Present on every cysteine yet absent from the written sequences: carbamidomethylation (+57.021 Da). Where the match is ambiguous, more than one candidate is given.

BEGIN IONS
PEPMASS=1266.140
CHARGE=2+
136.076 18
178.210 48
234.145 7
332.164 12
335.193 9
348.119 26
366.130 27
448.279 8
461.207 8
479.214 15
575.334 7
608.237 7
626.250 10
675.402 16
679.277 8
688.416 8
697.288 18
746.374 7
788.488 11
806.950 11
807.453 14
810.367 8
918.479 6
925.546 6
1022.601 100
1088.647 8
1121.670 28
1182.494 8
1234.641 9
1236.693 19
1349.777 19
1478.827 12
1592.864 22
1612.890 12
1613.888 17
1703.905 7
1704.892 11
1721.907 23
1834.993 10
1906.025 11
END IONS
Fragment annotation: 136.076 is immonium Y, 234.145 is y2, 332.164 is internal IM[+15.9949]A, 335.193 is y3, 348.119 is b3-H2O, 366.130 is b3, 448.279 is y4, 461.207 is b4-H2O, 479.214 is b4, 575.334 is internal PHINL, 608.237 is b5-H2O, 626.250 is b5, 675.402 is y6, 679.277 is b6-H2O, 688.416 is internal PHINLL, 697.288 is b6, 746.374 is b7-CH4SO, 788.488 is y7, 810.367 is b7, 925.546 is y8, 1022.601 is y9, 1121.670 is y10, 1182.494 is b10, 1236.693 is y11, 1349.777 is y12, 1478.827 is y13, 1592.864 is y14, 1703.905 is y15-H2O, 1704.892 is y15-NH3, 1721.907 is y15, 1834.993 is y16, 1906.025 is y17
Likeliest peptide: DSYIM[+15.9949]ALENELDVPHINLLTSK
Match confidence: 99%
Mods: oxidation on M5 | Molecular formula: C111H179N27O38S | Residues the ladder does not order: D1-Y3, N17-L18, S21-K22

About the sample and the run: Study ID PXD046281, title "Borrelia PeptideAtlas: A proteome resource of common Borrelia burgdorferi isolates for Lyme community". In terms of species, the sample is from Borreliella burgdorferi. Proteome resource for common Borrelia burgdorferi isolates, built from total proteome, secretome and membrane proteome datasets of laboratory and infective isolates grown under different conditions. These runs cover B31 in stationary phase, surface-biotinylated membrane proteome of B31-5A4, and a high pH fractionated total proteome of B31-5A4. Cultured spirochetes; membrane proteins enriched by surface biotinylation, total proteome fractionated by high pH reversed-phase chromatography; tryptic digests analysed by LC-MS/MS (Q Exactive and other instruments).